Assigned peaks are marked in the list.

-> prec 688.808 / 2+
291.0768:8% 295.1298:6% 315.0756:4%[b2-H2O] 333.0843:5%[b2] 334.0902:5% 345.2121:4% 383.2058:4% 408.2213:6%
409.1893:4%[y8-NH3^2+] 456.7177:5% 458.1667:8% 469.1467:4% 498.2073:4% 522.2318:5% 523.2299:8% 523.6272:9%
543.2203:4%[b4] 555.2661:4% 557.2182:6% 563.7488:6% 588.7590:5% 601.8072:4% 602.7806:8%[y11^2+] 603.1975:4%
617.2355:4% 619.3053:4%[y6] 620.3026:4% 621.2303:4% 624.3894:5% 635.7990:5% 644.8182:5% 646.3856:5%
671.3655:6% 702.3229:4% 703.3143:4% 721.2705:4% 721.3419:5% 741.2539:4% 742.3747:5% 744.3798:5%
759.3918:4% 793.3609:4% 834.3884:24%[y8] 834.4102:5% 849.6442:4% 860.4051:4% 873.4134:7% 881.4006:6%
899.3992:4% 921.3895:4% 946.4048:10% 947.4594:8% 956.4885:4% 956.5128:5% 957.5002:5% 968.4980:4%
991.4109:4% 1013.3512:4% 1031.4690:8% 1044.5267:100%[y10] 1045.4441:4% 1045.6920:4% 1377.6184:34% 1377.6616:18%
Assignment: [Carbamidomethyl]-DC[Carbamidomethyl]PLNTEAASNK (prob. 0.30); or D[Carbamidomethyl]C[Carbamidomethyl]PLNTEAASNK (prob. 0.10)

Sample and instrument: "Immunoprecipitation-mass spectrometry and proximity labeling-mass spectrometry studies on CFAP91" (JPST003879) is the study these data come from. Sample: Mus musculus. Experimental condition: method: nanoLC-MS/MS, timsTOF Pro. The digestion used trypsin.